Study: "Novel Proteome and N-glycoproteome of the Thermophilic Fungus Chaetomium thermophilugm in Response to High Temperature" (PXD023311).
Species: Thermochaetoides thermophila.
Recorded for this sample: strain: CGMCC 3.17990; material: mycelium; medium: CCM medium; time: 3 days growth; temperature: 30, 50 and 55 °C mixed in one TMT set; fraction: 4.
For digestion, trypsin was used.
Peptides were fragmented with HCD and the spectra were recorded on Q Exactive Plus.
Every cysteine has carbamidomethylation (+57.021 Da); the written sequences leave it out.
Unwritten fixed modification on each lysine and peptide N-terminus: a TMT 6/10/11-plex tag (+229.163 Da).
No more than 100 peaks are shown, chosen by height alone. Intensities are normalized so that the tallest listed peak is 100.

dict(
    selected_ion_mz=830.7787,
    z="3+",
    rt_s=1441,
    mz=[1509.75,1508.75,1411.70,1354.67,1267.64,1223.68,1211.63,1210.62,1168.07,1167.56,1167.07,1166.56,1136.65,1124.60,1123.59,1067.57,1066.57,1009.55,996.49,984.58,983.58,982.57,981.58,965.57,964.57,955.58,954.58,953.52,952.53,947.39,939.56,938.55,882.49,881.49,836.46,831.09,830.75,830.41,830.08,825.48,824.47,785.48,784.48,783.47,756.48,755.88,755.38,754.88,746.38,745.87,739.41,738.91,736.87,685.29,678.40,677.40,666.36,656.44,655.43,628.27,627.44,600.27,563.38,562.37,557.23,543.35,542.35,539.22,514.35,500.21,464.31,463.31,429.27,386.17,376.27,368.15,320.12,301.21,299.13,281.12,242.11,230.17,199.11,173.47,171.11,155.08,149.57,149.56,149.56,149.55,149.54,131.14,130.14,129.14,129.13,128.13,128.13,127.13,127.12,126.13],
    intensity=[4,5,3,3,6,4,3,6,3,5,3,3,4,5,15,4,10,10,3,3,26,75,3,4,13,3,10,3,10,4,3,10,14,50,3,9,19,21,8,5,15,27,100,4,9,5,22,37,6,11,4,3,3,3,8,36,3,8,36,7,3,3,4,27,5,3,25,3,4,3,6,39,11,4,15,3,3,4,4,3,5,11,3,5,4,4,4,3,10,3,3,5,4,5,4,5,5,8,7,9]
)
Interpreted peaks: y1 376.27; y2 463.31; y3 562.37; y4 677.40; y5 824.47; y6 881.49; y7 952.53; y8 1009.55; y9 1066.57; y10 1123.59; y11 1210.62; y12 1267.64; y13 1354.67; y14 1411.70; y15 1508.75; y15^2+ 754.88; b1 301.21; b2 429.27; b3 542.35; b4 655.43; b5 784.48; b7 982.57; b9 1136.65; b10 1223.68; y15-H2O^2+ 745.87; b7-H2O 964.57; a3 514.35; a4 627.44; a5 756.48; a7 954.58; int(PG) 155.08; int(PT-CO) 171.11; int(PT) 199.11; int(PGS) 242.11; int(PGSG) 299.13; int(GFD) 320.12; int(PGSGS) 386.17; tag ion 230.17; reporter ion 126.13; reporter ion 127.12; reporter ion 127.13; reporter ion 128.13; reporter ion 128.13; reporter ion 129.13; reporter ion 129.14; reporter ion 130.14; reporter ion 131.14; y2 isotope 464.31; b3 isotope 543.35; y3 isotope 563.38; b4 isotope 656.44; y4 isotope 678.40; y15-H2O^2+ isotope 746.38; y15^2+ isotope 755.38; y15^2+ 2nd isotope 755.88; b5 isotope 785.48; y5 isotope 825.48; y6 isotope 882.49; a7 isotope 955.58; b7-H2O isotope 965.57; b7 isotope 983.58; b7 2nd isotope 984.58; y9 isotope 1067.57; y10 isotope 1124.60; y11 isotope 1211.63; y15 isotope 1509.75
Candidate peptides:
#1 AQLLEPTPGSGSGGGAGFDVSK | 0.99
PTMs: only the fixed ones | Monoisotopic mass: 2489.3168 Da | Precursor mass error: -1.0 ppm | Intensity explained: 83% | Bonds covered: 20 of 21 | From protein: Putative GTP-binding protein (CTHT_0028660, G0S7S6) | Residues: 40-61